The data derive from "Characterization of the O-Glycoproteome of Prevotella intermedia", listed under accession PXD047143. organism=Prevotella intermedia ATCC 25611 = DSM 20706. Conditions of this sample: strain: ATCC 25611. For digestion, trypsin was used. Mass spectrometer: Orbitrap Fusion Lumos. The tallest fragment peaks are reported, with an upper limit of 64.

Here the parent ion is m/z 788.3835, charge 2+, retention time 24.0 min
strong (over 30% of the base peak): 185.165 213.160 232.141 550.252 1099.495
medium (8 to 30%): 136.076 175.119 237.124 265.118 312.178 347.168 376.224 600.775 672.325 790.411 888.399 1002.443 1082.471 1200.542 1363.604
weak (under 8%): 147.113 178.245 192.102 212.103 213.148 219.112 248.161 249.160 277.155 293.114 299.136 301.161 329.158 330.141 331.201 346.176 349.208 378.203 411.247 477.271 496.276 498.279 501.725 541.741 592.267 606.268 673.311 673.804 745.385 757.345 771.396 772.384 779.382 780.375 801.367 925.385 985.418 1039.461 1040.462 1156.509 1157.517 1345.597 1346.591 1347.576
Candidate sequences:
* VIYTPNSEC(+71.04)SVHR (strong)
Modified residues: propionamide on C9 | Calculated mass: 1574.7511 Da | Error: +0.8 ppm | Share of listed intensity explained: 74% | Bonds covered: 11 of 12 | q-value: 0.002 | Order not fixed by the main ion series: V1-I2
Interpreted peaks:
  136.076 immonium Y
  175.119 y1
  185.165 a2
  212.103 int. PN
  213.160 b2
  237.124 int. YT-CO
  249.160 int. IY-CO
  265.118 int. YT
  277.155 int. IY
  299.136 int. PNS
  312.178 y2
  376.224 b3
  378.203 int. IYT
  411.247 y3
  477.271 b4
  498.279 y4
  501.725 y8(2+)
  541.741 y9-NH3(2+)
  550.252 y9(2+)
  592.267 y10-NH3(2+)
  600.775 y10(2+)
  672.325 y5
  779.382 parent-H2O(2+)
  801.367 y6
  888.399 y7
  985.418 y8-NH3
  1002.443 y8
  1082.471 y9-NH3
  1099.495 y9
  1200.542 y10
  1345.597 y11-H2O
  1346.591 y11-NH3
  1363.604 y11